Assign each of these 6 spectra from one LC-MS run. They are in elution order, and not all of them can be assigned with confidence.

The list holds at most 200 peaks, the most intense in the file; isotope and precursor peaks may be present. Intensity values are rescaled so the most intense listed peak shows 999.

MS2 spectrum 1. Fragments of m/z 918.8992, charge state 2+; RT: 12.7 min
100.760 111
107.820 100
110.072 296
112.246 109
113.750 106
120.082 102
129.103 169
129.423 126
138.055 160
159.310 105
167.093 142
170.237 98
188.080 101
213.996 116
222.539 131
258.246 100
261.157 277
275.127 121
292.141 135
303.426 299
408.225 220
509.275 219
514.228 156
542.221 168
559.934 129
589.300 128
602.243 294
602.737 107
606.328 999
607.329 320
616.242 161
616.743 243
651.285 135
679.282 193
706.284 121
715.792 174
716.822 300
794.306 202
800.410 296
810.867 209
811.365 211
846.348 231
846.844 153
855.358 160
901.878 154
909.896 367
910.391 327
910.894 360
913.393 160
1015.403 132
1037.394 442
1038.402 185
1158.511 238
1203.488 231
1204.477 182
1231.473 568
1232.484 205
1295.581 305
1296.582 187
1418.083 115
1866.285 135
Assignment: TDTSHHDQDH[Carbamidomethyl]PTFNK, probability 90%
Precursor mass error: +0.8 ppm; Bond coverage: 10 of 14; Species: Homo sapiens; Stretches of unproven order: T1-D2, T3-S4, Q8-D9, N14-K15
Assignments:
261.157,y2
408.225,y3
509.275,y4
606.328,y5
800.410,y6
1158.511,y9
1295.581,y10
716.822,y11^2
810.867,y13^2
542.221,b5
679.282,b6
794.306,b7
1037.394,b9
1231.473,b10
616.242,b10^2
129.103,y1-H2O
589.300,y5-NH3
706.284,b12-H2O^2
514.228,a5
651.285,a6
1203.488,a10
909.896,prec-H2O^2
275.127,internal HH
292.141,internal H[Carbamidomethyl]P
110.072,immonium H
120.082,immonium F
607.329,y5 13C
616.743,b10^2 13C
811.365,y13^2 13C
910.391,prec-H2O^2 13C
910.894,prec-H2O^2 13C2
1038.402,b9 13C
1232.484,b10 13C
1296.582,y10 13C

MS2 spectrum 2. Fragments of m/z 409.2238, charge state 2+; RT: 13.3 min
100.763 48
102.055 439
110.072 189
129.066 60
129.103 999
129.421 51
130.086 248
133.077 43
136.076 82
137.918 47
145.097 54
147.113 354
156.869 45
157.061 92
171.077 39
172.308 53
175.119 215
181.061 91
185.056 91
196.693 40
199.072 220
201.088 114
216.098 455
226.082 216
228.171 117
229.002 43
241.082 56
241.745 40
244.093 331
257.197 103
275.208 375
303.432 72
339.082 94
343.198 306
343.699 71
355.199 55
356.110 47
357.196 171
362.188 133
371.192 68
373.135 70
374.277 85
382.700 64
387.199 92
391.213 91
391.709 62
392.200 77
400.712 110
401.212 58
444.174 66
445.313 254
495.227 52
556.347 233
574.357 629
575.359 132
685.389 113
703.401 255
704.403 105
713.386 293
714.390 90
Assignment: NEEAVKK, probability 99%
Precursor mass error: -1.3 ppm; Bond coverage: 6 of 6; Stretches of unproven order: none
Assignments:
147.113,y1
275.208,y2
374.277,y3
445.313,y4
574.357,y5
703.401,y6
244.093,b2
373.135,b3
444.174,b4
129.103,y1-H2O
130.086,y1-NH3
257.197,y2-H2O
556.347,y5-H2O
685.389,y6-H2O
343.198,y6-H2O^2
226.082,b2-H2O
356.110,b3-NH3
216.098,a2
400.712,prec-NH3^2
201.088,internal EA
228.171,internal VK
102.055,immonium E
343.699,y6-H2O^2 13C
401.212,prec-NH3^2 13C
575.359,y5 13C
704.403,y6 13C

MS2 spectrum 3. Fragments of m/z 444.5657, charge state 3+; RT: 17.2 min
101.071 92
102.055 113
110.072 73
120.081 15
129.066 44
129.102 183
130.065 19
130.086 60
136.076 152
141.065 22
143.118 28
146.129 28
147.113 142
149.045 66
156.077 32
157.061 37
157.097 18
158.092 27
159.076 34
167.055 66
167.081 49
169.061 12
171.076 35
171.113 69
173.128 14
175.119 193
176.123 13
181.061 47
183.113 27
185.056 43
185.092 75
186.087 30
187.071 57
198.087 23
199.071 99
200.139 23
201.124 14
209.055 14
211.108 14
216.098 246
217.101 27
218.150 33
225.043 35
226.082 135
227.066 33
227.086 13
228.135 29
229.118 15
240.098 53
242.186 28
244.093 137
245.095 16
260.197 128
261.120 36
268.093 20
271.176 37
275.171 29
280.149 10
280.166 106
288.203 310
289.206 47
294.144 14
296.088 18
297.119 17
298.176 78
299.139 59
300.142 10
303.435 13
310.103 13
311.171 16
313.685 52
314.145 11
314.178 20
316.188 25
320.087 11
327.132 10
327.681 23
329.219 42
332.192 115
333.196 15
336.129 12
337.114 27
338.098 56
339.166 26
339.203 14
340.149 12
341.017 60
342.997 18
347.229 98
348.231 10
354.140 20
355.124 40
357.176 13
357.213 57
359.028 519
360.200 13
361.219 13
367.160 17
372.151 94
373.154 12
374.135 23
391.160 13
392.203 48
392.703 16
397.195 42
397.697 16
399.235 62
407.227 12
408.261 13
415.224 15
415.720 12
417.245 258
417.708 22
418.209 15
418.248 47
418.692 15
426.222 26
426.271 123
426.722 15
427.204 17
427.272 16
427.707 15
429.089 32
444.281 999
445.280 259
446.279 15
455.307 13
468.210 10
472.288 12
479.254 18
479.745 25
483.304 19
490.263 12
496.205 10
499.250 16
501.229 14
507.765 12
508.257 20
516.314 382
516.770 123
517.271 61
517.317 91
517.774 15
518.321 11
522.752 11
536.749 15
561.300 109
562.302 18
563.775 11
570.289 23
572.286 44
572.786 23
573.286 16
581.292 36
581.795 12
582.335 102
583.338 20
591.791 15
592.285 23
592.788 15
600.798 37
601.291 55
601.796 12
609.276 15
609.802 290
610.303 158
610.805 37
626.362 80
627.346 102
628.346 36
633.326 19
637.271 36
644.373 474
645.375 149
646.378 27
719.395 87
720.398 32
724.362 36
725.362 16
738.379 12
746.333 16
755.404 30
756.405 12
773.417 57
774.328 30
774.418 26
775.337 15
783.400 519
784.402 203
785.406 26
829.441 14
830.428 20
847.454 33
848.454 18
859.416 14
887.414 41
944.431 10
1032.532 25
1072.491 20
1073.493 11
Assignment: IGEGQQHHLGGAK, probability 99%
Precursor mass error: +0.8 ppm; Bond coverage: 12 of 12; Species: Homo sapiens; Stretches of unproven order: none
Assignments:
147.113,y1
218.150,y2
275.171,y3
332.192,y4
582.335,y6
719.395,y7
360.200,y7^2
847.454,y8
1032.532,y10
516.770,y10^2
581.292,y11^2
609.802,y12^2
171.113,b2
357.176,b4
887.414,b8
129.102,y1-H2O
130.086,y1-NH3
200.139,y2-H2O
201.124,y2-NH3
830.428,y8-NH3
415.720,y8-NH3^2
479.745,y9-NH3^2
508.257,y10-NH3^2
572.286,y11-H2O^2
600.798,y12-H2O^2
601.291,y12-NH3^2
339.166,b4-H2O
468.210,b5-NH3
143.118,a2
859.416,a8
101.071,immonium Q
102.055,immonium E
110.072,immonium H
333.196,y4 13C
517.271,y10^2 13C
517.774,y10^2 13C2
572.786,y11-H2O^2 13C
573.286,y11-H2O^2 13C2
581.795,y11^2 13C
583.338,y6 13C
601.796,y12-NH3^2 13C
610.303,y12^2 13C
610.805,y12^2 13C2
720.398,y7 13C
848.454,y8 13C

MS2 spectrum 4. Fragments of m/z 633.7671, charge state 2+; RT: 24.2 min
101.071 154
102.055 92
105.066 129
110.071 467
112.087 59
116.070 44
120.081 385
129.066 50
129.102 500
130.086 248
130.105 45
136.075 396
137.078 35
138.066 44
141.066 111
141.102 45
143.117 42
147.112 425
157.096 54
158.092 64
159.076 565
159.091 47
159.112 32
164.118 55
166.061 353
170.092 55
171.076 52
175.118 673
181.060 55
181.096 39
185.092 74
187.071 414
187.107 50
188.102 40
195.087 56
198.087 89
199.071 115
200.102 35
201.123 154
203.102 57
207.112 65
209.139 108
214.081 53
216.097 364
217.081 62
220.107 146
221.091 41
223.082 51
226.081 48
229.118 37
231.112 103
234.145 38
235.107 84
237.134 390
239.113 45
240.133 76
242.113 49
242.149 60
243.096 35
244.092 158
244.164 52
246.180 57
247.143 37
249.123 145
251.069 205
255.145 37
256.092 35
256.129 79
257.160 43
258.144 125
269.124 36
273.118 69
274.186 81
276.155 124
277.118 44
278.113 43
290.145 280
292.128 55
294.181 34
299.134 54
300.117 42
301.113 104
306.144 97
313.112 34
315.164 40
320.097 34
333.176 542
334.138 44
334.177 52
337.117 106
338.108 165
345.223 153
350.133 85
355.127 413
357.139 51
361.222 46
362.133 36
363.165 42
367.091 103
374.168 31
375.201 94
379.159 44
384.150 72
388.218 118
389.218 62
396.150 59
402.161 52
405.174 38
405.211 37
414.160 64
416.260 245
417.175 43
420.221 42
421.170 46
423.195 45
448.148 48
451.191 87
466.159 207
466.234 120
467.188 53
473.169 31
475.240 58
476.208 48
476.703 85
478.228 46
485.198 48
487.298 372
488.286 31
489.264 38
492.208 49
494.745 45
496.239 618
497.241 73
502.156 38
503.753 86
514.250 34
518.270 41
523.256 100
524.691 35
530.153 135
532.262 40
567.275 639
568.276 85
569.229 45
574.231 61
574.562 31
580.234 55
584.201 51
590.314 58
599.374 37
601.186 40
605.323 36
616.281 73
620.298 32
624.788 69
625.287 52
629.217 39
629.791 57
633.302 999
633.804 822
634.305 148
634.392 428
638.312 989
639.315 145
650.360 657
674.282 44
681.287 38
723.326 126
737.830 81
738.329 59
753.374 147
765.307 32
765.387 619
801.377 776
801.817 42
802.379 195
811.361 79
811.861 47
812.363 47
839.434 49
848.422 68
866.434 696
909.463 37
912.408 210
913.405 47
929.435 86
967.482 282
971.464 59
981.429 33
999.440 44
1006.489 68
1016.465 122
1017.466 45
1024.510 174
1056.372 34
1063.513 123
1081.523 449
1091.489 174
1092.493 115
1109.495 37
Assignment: VC[Trioxidation]SQYAAYGEK, probability 90%
Precursor mass error: -3.0 ppm; Bond coverage: 9 of 10; Species: Homo sapiens; Stretches of unproven order: V1-C2
Assignments:
147.112,y1
276.155,y2
333.176,y3
496.239,y4
567.275,y5
638.312,y6
801.377,y7
929.435,y8
1016.465,y9
251.069,b2
466.159,b4
629.217,b5
129.102,y1-H2O
130.086,y1-NH3
258.144,y2-H2O
315.164,y3-H2O
478.228,y4-H2O
620.298,y6-H2O
912.408,y8-NH3
999.440,y9-NH3
448.148,b4-H2O
292.128,internal AYG
306.144,internal YAA
350.133,internal YGE
363.165,internal QYA
367.091,internal C[Trioxidation]SQ
379.159,internal SQY
421.170,internal AYGE
530.153,internal C[Trioxidation]SQY
101.071,immonium Q
102.055,immonium E
136.075,immonium Y
130.105,y1-H2O 13C
137.078,immonium Y 13C
334.177,y3 13C
497.241,y4 13C
568.276,y5 13C
639.315,y6 13C
802.379,y7 13C
913.405,y8-NH3 13C
1017.466,y9 13C

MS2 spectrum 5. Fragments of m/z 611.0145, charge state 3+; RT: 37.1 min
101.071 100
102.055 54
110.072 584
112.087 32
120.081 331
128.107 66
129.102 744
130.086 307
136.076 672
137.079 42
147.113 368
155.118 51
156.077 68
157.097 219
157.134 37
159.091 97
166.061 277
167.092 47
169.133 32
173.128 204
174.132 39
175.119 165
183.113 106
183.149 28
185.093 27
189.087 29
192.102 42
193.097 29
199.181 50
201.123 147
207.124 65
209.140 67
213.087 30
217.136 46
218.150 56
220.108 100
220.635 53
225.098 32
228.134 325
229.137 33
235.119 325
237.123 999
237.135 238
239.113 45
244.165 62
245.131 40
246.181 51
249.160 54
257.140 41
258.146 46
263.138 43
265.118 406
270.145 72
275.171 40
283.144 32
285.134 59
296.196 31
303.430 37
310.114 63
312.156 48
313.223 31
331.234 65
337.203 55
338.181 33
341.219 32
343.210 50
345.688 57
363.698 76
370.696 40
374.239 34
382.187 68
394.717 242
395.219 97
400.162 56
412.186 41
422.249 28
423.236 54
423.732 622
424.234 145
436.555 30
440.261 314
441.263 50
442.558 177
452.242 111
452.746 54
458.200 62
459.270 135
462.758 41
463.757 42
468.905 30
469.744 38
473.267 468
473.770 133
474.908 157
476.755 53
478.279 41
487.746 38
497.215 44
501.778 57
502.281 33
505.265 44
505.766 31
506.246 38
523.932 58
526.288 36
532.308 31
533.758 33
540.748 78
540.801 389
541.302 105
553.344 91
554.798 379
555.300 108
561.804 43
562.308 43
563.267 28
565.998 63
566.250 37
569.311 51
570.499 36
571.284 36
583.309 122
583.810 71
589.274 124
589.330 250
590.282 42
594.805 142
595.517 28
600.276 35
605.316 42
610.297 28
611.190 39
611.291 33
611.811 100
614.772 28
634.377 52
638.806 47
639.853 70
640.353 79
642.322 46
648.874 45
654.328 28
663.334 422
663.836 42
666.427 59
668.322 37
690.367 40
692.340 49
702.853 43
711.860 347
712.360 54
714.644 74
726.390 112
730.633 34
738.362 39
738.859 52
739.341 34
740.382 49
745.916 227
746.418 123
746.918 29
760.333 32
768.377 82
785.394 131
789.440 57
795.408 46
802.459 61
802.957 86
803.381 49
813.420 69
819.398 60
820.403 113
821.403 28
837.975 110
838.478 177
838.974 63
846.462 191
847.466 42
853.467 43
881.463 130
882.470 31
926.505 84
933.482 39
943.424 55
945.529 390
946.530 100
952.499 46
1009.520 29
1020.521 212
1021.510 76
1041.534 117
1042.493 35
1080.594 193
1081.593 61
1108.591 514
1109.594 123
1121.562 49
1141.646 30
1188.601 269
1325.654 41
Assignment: no peptide assigned

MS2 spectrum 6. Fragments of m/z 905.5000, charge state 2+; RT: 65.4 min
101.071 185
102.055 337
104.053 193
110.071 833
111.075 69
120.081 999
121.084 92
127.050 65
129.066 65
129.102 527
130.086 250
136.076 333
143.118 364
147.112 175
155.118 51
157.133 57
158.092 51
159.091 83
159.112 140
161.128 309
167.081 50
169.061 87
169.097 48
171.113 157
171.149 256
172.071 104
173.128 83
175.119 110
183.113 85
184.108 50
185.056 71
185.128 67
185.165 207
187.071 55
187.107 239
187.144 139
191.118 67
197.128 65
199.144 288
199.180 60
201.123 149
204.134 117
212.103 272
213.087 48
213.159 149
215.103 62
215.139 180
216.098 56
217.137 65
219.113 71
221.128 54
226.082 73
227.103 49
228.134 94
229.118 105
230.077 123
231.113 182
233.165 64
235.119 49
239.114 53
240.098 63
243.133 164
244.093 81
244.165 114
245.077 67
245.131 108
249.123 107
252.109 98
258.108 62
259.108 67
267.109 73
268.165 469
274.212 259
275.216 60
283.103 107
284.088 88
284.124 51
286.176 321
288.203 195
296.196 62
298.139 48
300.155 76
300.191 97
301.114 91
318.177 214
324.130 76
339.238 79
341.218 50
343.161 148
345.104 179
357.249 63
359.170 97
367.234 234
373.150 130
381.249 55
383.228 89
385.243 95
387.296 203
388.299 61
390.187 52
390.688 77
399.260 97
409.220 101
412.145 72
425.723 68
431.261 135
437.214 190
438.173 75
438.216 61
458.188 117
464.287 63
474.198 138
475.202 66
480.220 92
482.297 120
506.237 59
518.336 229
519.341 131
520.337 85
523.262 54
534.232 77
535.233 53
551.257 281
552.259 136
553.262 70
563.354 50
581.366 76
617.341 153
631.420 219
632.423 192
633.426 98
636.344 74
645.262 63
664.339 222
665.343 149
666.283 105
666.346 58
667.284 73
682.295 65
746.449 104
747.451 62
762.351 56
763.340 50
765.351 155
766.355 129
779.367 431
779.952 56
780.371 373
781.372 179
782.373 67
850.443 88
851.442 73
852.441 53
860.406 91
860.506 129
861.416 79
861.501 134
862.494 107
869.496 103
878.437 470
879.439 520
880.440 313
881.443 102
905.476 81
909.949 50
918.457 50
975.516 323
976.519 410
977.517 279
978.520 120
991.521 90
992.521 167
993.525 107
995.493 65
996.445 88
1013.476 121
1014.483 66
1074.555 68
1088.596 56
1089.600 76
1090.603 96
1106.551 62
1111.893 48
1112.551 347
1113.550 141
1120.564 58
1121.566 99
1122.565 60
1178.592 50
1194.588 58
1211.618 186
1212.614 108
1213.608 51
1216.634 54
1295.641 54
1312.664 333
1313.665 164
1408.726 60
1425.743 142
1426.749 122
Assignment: VVSVLTVVH[Oxidation]QDWLNGK, probability 65% or none of these, probability 35%
Assignments:
147.112,y1
204.134,y2
318.177,y3
431.261,y4
617.341,y5
1013.476,y8
1112.551,y9
1211.618,y10
1312.664,y11
1425.743,y12
199.144,b2
286.176,b3
385.243,b4
129.102,y1-H2O
130.086,y1-NH3
187.107,y2-NH3
996.445,y8-NH3
1194.588,y10-NH3
1295.641,y11-NH3
1408.726,y12-NH3
268.165,b3-H2O
367.234,b4-H2O
581.366,b6-H2O
171.149,a2
357.249,a4
300.191,internal SVL
399.260,internal VSVL
101.071,immonium Q
110.071,immonium H
159.091,immonium W
111.075,immonium H 13C
1014.483,y8 13C
1113.550,y9 13C
1212.614,y10 13C
1213.608,y10 13C2
1313.665,y11 13C
1426.749,y12 13C

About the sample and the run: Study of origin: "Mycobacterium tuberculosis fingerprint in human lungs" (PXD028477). The study's record names Homo sapiens and Mycobacterium tuberculosis H37Rv. Proof-of-concept study testing whether pulmonary tuberculosis can be diagnosed from exhaled breath condensate (EBC) by detecting Mycobacterium tuberculosis lipids, lipoarabinomannan and proteins. Label-free proteomics compared individual EBCs from smear-positive adult TB patients and culture- or smear-positive children with healthy adults, healthy children and adults with bacterial pneumonia, and followed some children during anti-TB treatment. Conditions of this sample: material: exhaled breath condensate; extract: total protein, trypsin digest. Cleavage enzyme: trypsin. Instrument for these spectra: Q Exactive HF-X.